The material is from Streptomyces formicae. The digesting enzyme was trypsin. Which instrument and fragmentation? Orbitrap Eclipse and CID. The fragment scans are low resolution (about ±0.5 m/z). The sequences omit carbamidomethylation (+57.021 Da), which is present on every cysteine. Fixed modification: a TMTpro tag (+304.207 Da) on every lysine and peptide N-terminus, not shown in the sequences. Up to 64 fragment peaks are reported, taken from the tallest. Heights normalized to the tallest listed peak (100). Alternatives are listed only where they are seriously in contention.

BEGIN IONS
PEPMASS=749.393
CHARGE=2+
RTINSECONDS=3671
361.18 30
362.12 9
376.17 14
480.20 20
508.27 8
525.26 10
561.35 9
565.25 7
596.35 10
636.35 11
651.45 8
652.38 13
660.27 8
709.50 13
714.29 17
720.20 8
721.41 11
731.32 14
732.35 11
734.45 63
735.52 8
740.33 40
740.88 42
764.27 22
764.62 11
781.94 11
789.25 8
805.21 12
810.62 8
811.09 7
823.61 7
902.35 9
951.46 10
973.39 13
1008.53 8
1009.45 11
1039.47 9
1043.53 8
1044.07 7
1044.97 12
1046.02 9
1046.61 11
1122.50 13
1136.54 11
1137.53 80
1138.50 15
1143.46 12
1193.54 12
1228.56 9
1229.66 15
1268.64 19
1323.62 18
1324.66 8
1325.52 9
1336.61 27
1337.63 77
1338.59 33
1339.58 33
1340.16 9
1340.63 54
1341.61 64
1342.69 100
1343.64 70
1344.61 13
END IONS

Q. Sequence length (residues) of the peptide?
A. 10 residues long.

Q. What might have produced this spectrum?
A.
1) GYALNQGEWR (prob. 99%)

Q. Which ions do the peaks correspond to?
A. 1137.53 is b8, 740.33 is prec-H2O(2+), 361.18 is y2, 1323.62 is b9, 1138.50 is b8+i, 709.50 is b4, 973.39 is y8, 1136.54 is y9, 596.35 is b3, 525.26 is b2, 951.46 is b6, 902.35 is y7, 1008.53 is b7, 1324.66 is b9+i, 508.27 is b2-NH3, 789.25 is y6, 823.61 is b5

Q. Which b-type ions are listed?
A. b2, b3, b4, b5, b6, b7, b8 and b9.

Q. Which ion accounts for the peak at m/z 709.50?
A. m/z 709.50 is assigned as b4, that is, the first 4 residues (GYAL), charge 1+.

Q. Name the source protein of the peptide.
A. Transcriptional regulator, IclR family (KY5_0747, A0A291Q2Q5), residues 182 to 191.